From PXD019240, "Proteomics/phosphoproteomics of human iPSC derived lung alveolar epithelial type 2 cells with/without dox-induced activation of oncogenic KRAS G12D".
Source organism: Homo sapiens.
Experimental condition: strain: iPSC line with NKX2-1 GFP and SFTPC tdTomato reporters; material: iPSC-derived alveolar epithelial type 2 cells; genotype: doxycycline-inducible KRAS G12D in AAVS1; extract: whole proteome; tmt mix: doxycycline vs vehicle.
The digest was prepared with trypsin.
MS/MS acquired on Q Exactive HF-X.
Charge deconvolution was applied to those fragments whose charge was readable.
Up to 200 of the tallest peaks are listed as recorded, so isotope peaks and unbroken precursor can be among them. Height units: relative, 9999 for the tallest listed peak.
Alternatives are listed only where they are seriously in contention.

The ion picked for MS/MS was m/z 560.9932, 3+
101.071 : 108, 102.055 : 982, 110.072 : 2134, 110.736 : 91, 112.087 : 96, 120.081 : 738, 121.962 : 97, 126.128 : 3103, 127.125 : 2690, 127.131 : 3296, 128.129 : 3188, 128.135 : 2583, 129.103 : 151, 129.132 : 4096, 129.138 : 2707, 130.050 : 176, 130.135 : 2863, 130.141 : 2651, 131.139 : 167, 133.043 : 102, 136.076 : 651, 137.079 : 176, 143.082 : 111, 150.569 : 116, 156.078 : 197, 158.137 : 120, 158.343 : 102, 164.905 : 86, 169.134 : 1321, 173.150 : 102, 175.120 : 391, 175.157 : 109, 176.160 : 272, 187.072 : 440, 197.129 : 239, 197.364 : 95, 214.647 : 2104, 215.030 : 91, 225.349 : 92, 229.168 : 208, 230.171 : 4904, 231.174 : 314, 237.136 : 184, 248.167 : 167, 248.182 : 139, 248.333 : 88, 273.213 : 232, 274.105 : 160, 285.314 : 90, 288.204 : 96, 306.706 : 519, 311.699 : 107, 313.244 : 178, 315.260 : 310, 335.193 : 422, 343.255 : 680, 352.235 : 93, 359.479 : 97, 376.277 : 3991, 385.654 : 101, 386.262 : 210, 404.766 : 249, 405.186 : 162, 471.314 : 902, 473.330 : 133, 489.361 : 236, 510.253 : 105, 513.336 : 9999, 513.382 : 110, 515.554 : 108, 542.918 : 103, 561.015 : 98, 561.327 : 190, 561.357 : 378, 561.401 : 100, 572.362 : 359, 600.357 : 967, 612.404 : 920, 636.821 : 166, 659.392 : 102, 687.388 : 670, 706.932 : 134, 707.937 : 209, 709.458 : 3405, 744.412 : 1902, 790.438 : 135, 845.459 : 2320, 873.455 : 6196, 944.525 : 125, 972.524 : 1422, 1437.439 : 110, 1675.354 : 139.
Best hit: [TMT6plex]-LQESGEVPVHK[TMT6plex], near certain, 99%
Matched intensity: 87% | Protein match: Protein lin-7 homolog A (LIN7A, O14910) | Location: 39-49 | Order taken from the database: none
Fragment matches:
* 101.071 = imm Q
* 102.055 = imm E
* 110.072 = imm H
* 126.128 = reporter ion
* 127.125 = reporter ion
* 127.131 = reporter ion
* 128.129 = reporter ion
* 128.135 = reporter ion
* 129.132 = reporter ion
* 129.138 = reporter ion
* 130.135 = reporter ion
* 130.141 = reporter ion
* 131.139 = reporter ion
* 169.134 = int(VP-CO)
* 187.072 = int(GE)
* 197.129 = int(VP)
* 230.171 = intact tag
* 231.174 = intact tag+i
* 237.136 = int(VH)
* 274.105 = int(ESG)
* 306.706 = y3^2
* 315.260 = a1
* 343.255 = b1
* 376.277 = y1
* 404.766 = y5^2
* 471.314 = b2
* 513.336 = y2
* 572.362 = a3
* 600.357 = b3
* 612.404 = y3
* 659.392 = a4
* 687.388 = b4
* 709.458 = y4
* 744.412 = b5
* 845.459 = a6
* 873.455 = b6
* 944.525 = a7
* 972.524 = b7